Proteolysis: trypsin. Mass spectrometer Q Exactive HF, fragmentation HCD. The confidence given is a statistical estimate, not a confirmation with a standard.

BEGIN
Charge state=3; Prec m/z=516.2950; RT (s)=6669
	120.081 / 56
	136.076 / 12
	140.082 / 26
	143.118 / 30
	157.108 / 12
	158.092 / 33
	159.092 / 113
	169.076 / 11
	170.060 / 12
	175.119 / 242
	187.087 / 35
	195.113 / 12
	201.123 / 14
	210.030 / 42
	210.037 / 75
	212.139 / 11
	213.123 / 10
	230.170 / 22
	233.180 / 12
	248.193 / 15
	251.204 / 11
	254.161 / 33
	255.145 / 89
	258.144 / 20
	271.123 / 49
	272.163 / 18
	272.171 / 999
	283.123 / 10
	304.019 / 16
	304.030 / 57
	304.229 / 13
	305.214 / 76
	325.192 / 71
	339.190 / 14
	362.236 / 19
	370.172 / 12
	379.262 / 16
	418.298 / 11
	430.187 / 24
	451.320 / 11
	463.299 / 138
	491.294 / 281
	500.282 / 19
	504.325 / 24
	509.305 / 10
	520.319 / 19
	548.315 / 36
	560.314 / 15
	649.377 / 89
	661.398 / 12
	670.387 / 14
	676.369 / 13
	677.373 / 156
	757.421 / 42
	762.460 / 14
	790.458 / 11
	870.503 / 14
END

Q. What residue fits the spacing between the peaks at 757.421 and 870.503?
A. For a gap of 113.082, the match is leucine or isoleucine (L/I), with residue mass 113.084.

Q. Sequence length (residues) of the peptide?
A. Peptide length = 10 residues.

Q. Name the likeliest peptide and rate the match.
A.
#1 [+304.2071]-WWISGILDPR (confidence 99%)

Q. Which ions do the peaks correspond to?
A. [(157.108, "y1-H2O+"), (158.092, "y1-NH3+"), (159.092, "Imm-W"), (175.119, "y1+"), (201.123, "int IS"), (254.161, "y2-H2O+"), (255.145, "y2-NH3+"), (258.144, "int ISG"), (272.171, "y2+"), (305.214, "tag ion"), (370.172, "y3-NH3+"), (463.299, "a1+"), (491.294, "b1+"), (500.282, "y4+"), (649.377, "a2+"), (670.387, "y6+"), (677.373, "b2+"), (757.421, "y7+"), (762.460, "a3+"), (790.458, "b3+"), (870.503, "y8+")]

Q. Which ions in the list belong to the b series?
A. b1, b2 and b3.

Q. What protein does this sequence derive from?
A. Acyl-CoA dehydrogenase family, member 10 (Acad10, A0ABZ3NNP8), residues 825 to 834.

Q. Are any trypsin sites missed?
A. Count: 0.